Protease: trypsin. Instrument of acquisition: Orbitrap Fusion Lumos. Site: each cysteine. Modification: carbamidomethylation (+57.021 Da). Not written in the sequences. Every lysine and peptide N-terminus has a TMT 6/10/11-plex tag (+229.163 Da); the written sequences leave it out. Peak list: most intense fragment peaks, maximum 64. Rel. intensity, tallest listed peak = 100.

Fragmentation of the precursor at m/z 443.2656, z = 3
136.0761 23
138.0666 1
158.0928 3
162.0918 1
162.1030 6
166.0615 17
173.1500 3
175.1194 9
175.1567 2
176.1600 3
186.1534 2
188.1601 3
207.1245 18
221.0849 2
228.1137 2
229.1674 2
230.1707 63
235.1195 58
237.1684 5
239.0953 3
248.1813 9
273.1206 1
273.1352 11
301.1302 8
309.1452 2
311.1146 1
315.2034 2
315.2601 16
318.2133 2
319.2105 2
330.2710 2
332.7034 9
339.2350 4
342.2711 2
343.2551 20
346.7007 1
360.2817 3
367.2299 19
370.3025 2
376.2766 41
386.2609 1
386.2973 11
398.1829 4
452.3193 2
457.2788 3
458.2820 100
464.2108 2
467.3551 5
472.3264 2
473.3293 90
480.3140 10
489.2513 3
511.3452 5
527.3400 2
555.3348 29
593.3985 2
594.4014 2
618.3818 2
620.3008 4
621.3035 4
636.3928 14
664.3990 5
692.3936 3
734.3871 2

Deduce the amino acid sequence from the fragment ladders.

Precursor at m/z 443.2656 and 3+, hence neutral mass 1326.775 Da.

With water plus a proton (19.018) as the starting point, the y ladder from the C-terminus reads:
y1 376.2766: +357.2588 = K(+229.16)
y2 473.3293: +97.0527 = P
y3 636.3928: +163.0635 = Y
Remainder from the last y ion to MH+: 691.39 = a gap of unknown composition

b series read N-terminus first; origin at a proton (1.007):
b1 343.2551: +342.2478 = L/I with the terminal +229.16
b2 458.2820: +115.0269 = D
b3 555.3348: +97.0528 = P
b4 692.3936: +137.0588 = H
From the final b ion to the whole peptide (MH+ minus water): 617.38 = a gap of unknown composition

The spectrum matches LDPHYPK, whose calculated mass is 1326.770 Da. Telling L from I takes more than these masses.

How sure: 99%
Peak assignments: 458.2820 -> b2, 473.3293 -> y2, 230.1707 -> whole tag, 235.1195 -> internal PH, 376.2766 -> y1, 555.3348 -> b3, 136.0761 -> imm(Y), 343.2551 -> b1, 207.1245 -> internal PH-CO, 315.2601 -> a1, 636.3928 -> y3, 273.1352 -> internal HY-CO, 301.1302 -> internal HY, 237.1684 -> y2²⁺, 664.3990 -> a4, 398.1829 -> internal PHY, 692.3936 -> b4, 527.3400 -> a3, 618.3818 -> y3-H2O, 346.7007 -> b4²⁺